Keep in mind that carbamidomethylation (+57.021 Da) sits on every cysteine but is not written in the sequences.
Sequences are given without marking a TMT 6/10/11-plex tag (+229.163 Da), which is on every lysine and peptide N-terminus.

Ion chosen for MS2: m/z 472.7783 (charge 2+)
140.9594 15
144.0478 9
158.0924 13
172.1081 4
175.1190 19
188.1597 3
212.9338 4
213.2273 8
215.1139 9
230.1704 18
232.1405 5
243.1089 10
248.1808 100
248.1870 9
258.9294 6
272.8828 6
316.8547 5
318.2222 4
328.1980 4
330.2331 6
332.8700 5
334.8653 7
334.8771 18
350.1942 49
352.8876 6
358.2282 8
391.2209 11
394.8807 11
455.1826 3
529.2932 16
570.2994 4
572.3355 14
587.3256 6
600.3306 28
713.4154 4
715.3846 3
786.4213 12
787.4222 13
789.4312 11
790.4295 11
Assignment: QNGAIGR - 0.99
Modifications: only the fixed ones; Calculated monoisotopic mass: 943.5402 Da; Error: +1.9 ppm; Intensity explained: 33%; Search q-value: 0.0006; Residues whose order the peaks leave open: N2-G3
Peak labels: {"y1": 175.1190, "y2": 232.1405, "y6": 587.3256, "b1": 358.2282, "b3": 529.2932, "b4": 600.3306, "b5": 713.4154, "y1-NH3": 158.0924, "y2-NH3": 215.1139, "y3-NH3": 328.1980, "y6-NH3": 570.2994, "a1": 330.2331, "a4": 572.3355, "NGA internal": 243.1089, "whole tag": 230.1704}

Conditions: The sample material stems from Mus musculus. The sample: run type: fraction series; material: hippocampus; time: 12 months of age; extract: RIPA-insoluble fraction (8 M urea, 2% SDS); tmt mix: wild type and N40K transgenic; fraction: 28. Digestion enzyme: trypsin. Spectra were acquired by HCD fragmentation; the instrument was Q Exactive HF.